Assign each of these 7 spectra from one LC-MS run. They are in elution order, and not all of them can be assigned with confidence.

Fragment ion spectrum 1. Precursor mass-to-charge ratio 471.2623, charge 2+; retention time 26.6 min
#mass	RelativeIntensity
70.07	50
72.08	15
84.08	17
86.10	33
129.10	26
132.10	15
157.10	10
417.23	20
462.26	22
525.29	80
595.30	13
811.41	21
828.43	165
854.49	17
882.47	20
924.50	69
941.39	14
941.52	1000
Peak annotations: 132.10: y1+ +L | 417.23: y4+ +SPT | 525.29: b4+ | 595.30: b5-NH3+ | 462.26: precursor-H2O++ | 941.52: precursor+ | 70.07: immonium P | 86.10: immonium L/I
First choice: RPRDSPTL
Estimated confidence: 90%
Mods: none
Monoisotopic mass: 940.5090 Da
Precursor mass error: +1.1 ppm
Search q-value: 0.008
From protein: Endoplasmic reticulum transmembrane helix translocase (ATP13A1, Q9HD20)

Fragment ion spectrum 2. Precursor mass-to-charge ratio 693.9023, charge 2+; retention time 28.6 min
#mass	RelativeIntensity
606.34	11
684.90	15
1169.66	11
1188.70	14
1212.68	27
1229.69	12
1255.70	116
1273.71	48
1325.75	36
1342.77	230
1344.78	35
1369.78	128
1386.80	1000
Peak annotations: 1188.70: y9+ | 1255.70: b10+ | 684.90: precursor-H2O++ | 1386.80: precursor+
First choice: TPRRPFEKSRL
Estimated confidence: 60%

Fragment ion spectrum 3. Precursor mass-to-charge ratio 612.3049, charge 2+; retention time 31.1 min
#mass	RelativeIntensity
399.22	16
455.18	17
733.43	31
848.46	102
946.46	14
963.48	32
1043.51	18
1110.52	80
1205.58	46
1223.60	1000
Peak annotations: 733.43: y6+ | 848.46: y7+ +D | 963.48: y8+ +D | 946.46: y8-NH3+ | 1043.51: y9-NH3+ | 1223.60: precursor+
First choice: YPDDRTSRTL
Estimated confidence: 90%
Mods: none
Monoisotopic mass: 1222.5942 Da
Precursor mass error: +0.8 ppm
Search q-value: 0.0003
From protein: Ras GTPase-activating protein nGAP (RASAL2, Q9UJF2)

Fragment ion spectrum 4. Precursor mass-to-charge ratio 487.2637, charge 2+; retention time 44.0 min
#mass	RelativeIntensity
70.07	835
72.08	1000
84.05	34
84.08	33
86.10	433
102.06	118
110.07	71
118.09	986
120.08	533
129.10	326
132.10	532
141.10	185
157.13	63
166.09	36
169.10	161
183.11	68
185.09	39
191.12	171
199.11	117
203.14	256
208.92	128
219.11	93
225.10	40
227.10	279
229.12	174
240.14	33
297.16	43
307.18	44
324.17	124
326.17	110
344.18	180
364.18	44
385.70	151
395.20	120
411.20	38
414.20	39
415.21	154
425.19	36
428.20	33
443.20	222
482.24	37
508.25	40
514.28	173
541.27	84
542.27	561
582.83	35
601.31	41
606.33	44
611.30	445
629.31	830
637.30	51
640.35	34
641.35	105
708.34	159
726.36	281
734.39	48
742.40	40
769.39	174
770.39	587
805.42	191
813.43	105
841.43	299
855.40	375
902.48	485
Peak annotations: 132.10: y1+ +L | 606.33: y5+ | 734.39: y6+ +Q | 805.42: y7+ +A | 902.48: y8+ +P | 169.10: b2+ +AP | 240.14: b3+ +A | 141.10: a2+ | 297.16: internal-PAQ | 70.07: immonium P | 84.05: immonium Q-NH3 | 84.08: immonium K-NH3 | 86.10: immonium L/I
First choice: APAQTNMKL
Estimated confidence: 90%
Mods: none
Monoisotopic mass: 972.5063 Da
Precursor mass error: +6.8 ppm
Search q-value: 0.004
From protein: Zinc finger protein ZPR1 (ZPR1, O75312)
Apparently also in the isolation window: FASHVSPEV, 2+, precursor 486.74. Ions: 118.09: y1+ | 219.11: b2+ | 344.18: y3+ | 443.20: b4+ | 542.27: b5+ | 629.31: b6+ | 726.36: b7+ | 855.40: b8+

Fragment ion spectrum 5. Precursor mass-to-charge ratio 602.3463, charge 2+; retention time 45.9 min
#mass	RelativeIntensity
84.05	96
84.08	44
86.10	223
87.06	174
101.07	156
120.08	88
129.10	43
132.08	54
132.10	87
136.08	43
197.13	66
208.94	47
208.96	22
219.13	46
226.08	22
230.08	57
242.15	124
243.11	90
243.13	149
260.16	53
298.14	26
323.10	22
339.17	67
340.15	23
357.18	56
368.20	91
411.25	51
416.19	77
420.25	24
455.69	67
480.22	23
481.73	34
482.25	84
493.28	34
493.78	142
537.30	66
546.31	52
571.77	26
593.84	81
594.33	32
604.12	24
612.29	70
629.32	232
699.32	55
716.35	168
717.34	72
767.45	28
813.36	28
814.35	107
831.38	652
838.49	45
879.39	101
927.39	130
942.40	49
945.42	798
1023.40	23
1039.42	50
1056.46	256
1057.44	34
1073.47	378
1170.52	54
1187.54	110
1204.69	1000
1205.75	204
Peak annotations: 132.10: y1+ +L | 219.13: y2+ +S | 767.45: b6+ | 838.49: b7+ +A | 493.28: b8++ +F | 84.05: immonium E-H2O | 84.08: immonium K-NH3 | 86.10: immonium L/I | 101.07: immonium Q | 120.08: immonium F
First choice: RPKQEKAFSL
Estimated confidence: 90%
Mods: none
Monoisotopic mass: 1202.6772 Da
Precursor mass error: +0.7 ppm
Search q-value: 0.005
From protein: Protein LYRIC (MTDH, Q86UE4)
Apparently also in the isolation window: NPRNFSDNQL, 2+, precursor 602.79. Ions: 260.16: y2+ | 368.20: b3+ | 482.25: b4+ | 629.32: b5+ | 716.35: b6+ | 831.38: b7+ | 945.42: b8+ | 1073.47: b9+

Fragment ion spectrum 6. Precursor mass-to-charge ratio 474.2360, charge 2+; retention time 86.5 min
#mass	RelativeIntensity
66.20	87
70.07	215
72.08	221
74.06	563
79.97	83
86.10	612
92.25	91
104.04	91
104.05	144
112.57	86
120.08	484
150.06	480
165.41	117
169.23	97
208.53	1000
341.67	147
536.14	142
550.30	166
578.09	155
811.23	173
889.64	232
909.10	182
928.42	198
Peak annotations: 150.06: y1+ +M | 550.30: b6+ | 70.07: immonium P | 74.06: immonium T | 86.10: immonium L/I | 104.05: immonium M | 120.08: immonium F
First choice: APGPINFTM
Estimated confidence: 90%
Mods: none
Monoisotopic mass: 946.4582 Da
Precursor mass error: -0.8 ppm
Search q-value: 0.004

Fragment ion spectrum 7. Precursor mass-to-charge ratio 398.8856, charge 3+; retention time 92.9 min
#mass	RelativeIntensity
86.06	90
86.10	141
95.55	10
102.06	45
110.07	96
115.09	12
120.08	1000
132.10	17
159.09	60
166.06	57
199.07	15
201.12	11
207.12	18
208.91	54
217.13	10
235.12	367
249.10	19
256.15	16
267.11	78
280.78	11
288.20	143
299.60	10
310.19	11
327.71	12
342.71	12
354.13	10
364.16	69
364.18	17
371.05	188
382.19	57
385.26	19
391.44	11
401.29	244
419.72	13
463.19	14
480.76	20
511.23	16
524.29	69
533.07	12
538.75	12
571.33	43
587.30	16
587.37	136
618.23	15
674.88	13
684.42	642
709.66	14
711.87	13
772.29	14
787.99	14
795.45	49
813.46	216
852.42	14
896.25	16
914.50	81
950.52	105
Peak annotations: 132.10: y1+ +L | 288.20: y2+ +R | 401.29: y3+ +L | 587.37: y4+ +W | 684.42: y5+ +P | 342.71: y5++ | 813.46: y6+ +E | 950.52: y7+ +H | 524.29: y8++ +P | 382.19: b3+ +FPH | 511.23: b4+ +E | 795.45: y6-H2O+ | 364.18: b3-H2O+ | 217.13: a2+ | 207.12: internal-PH-CO | 235.12: internal-PH | 249.10: internal-HE-H2O | 267.11: internal-HE | 364.16: internal-PHE | 86.10: immonium L/I | 102.06: immonium E | 110.07: immonium H | 120.08: immonium F | 159.09: immonium W
First choice: FPHEPWLRL
Estimated confidence: 99%
Mods: none
Monoisotopic mass: 1193.6346 Da
Precursor mass error: +0.3 ppm
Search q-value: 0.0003
From protein: Phosphatidylinositol N-acetylglucosaminyltransferase subunit Q (PIGQ, Q9BRB3)

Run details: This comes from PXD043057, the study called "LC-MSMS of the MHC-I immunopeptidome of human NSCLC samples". The sample was taken from Homo sapiens. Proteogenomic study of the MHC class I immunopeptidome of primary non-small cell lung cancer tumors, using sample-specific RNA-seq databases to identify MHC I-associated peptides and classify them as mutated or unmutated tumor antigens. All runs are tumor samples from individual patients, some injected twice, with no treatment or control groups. Conditions of this sample: material: lung tumor tissue; clinical group: non-small cell lung carcinoma; extract: MHC class I immunoprecipitation (W6/32), eluted peptides. The samples were not digested with a protease. Data were collected on orbitrap.